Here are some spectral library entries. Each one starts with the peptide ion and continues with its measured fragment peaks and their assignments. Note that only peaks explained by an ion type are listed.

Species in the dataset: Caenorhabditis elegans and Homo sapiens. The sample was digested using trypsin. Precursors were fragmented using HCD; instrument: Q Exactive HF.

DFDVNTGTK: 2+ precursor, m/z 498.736
72.082 53 V immonium
74.061 14 T immonium
84.081 131 K-17 immonium
87.056 15 N immonium
88.040 64 a1
120.081 340 F immonium
129.102 65 y1-18
130.087 52 y1-17
147.113 96 y1
159.077 12 TG internal
187.108 57 DV-28 internal
198.087 11 NT-18 internal
214.119 13 VN internal
215.103 27 DV internal
216.098 32 NT internal
230.150 18 y2-18
235.108 999 a2
245.092 25 b2-18
248.161 52 y2
263.103 133 b2
287.169 15 y3-18
305.182 79 y3
329.146 34 DVN internal
360.119 14 b3-18
374.168 15 NTGT internal
378.130 59 b3
388.218 25 y4-18
406.229 103 y4
430.197 10 DVNT internal
502.264 17 y5-18
503.249 36 y5-17
520.273 124 y5
619.342 99 y6
716.354 35 y7-18
734.369 280 y7
Certainty: high

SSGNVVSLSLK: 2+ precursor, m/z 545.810
84.081 217 K-17 immonium
86.097 999 L/I immonium
87.056 154 N immonium
129.103 314 y1-18
130.086 276 y1-17
147.076 914 a2
147.113 437 y1
157.061 272 b2-18
175.072 653 b2
214.083 413 b3-18
259.104 191 SGN internal
260.197 195 y2
271.141 118 GNV internal
328.126 159 b4-18
329.109 219 b4-17
346.136 231 b4
347.229 518 y3
358.175 107 SGNV internal
387.226 117 VSLS internal
417.210 104 a5
428.179 133 b5-17
445.206 193 b5
460.314 145 y4
646.414 868 y6
745.487 329 y7
859.520 129 y8
916.542 278 y9
Certainty: high

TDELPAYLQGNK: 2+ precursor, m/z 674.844
101.071 95 Q immonium
102.056 89 E immonium
129.103 202 y1-18
130.086 94 y1-17
136.076 999 Y immonium
147.113 227 y1
189.087 98 a2
199.072 54 b2-18
217.082 415 b2
318.175 33 y3
328.114 37 b3-18
332.160 76 PAY internal
346.124 322 b3
429.213 51 y4-17
445.740 50 y8(2+)
446.238 66 y4
559.321 48 y5
722.383 49 y6
793.418 46 y7
890.474 279 y8
Certainty: high

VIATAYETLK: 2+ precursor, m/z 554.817
84.045 73 E-18 immonium
84.081 108 K-17 immonium
86.097 999 L/I immonium
102.055 99 E immonium
129.103 145 y1-18
130.087 88 y1-17
136.076 216 Y immonium
147.113 187 y1
185.165 629 a2
213.160 228 b2
260.197 46 y2
284.198 30 b3
361.245 71 y3
653.351 60 y5
724.389 44 y6
825.441 48 y7
878.459 31 y8-18
896.474 148 y8
Certainty: high

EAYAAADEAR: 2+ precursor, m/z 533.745
84.045 165 E-18 immonium
88.040 52 D immonium
102.055 199 a1
112.087 92 R-17 immonium
136.076 999 Y immonium
158.093 104 y1-17
173.092 286 a2
175.119 573 y1
183.076 93 b2-18
201.087 236 b2
246.156 170 y2
258.108 55 AAD internal
306.145 48 AYA internal
346.139 185 b3-18
364.150 56 b3
375.195 166 y3
417.176 73 b4-18
490.227 83 y4
561.265 227 y5
632.301 420 y6
703.337 292 y7
866.404 115 y8
Certainty: high